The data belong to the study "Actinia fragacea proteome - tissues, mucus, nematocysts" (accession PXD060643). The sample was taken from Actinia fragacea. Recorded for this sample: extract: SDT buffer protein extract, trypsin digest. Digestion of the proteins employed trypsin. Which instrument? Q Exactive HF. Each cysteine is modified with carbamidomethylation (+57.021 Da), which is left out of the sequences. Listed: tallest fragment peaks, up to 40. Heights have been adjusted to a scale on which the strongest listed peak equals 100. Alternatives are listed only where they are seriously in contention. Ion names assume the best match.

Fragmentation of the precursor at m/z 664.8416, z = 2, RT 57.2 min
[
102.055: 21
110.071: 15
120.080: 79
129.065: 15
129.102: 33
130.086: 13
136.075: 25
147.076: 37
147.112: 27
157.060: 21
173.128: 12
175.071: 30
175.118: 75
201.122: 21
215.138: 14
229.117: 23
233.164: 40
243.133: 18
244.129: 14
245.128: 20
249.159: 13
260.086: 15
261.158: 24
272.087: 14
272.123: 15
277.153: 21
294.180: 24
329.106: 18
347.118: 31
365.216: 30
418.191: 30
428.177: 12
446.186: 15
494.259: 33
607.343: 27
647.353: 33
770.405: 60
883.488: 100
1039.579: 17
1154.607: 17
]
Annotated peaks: {"y(1)": 147.11, "y(2)": 294.18, "y(3)": 365.22, "y(4)": 494.26, "y(5)": 607.34, "y(6)": 770.41, "y(7)": 883.49, "y(9)": 1039.58, "y(10)": 1154.61, "b(2)": 175.07, "b(4)": 347.12, "b(5)": 446.19, "y(1)-H2O": 129.10, "y(1)-NH3": 130.09, "y(2)-NH3": 277.15, "b(2)-H2O": 157.06, "b(3)-H2O": 272.09, "b(4)-H2O": 329.11, "b(5)-H2O": 428.18, "a(2)": 147.08, "a(5)": 418.19, "internal IE-CO": 215.14, "internal IE": 243.13, "internal SDG": 260.09, "internal DGV": 272.12, "imm(E)": 102.06, "imm(F)": 120.08, "imm(Y)": 136.08}
Ranked matches:
  SSDGVLYIEAFK [high, 99%]
Mods: none | Formula: C61H93N13O20 | Share of listed intensity explained: 72% | Neutral mass: 1327.669 Da | Residues the ladder does not order: none